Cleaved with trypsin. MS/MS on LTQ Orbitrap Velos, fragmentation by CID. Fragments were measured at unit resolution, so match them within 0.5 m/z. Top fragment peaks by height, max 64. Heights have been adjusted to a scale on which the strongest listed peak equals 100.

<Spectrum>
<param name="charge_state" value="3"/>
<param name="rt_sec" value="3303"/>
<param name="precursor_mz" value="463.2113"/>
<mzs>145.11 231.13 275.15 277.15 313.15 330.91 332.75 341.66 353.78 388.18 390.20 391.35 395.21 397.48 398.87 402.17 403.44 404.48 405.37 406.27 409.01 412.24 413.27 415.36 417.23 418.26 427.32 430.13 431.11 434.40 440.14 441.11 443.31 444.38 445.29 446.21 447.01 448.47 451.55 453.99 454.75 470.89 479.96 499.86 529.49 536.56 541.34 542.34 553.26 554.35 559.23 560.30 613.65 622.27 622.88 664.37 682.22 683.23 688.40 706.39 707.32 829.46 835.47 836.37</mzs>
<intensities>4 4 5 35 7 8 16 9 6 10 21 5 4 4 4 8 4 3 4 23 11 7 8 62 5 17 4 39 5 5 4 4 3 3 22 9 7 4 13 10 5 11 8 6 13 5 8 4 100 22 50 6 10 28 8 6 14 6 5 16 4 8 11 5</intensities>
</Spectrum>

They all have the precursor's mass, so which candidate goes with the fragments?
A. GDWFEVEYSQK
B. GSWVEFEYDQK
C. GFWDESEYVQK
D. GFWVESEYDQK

The answer is B.

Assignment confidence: 0.99
Assignments:
- b2, 145.11
- y2, 275.15
- y4^2+, 277.15
- b3-H2O, 313.15
- y5-H2O^2+, 332.75
- y5^2+, 341.66
- y3, 390.20
- y3 M+1, 391.35
- y6-H2O^2+, 406.27
- b4-H2O, 412.24
- y6^2+, 415.36
- b7^2+, 418.26
- b4, 430.13
- b4 M+1, 431.11
- y7-H2O^2+, 470.89
- y7^2+, 479.96
- y8^2+, 529.49
- y4, 553.26
- y4 M+1, 554.35
- b5, 559.23
- b5 M+1, 560.30
- y9^2+, 622.27
- y5, 682.22
- y5 M+1, 683.23
- b6, 706.39
- b6 M+1, 707.32
- y6, 829.46
- b7, 835.47
- b7 M+1, 836.37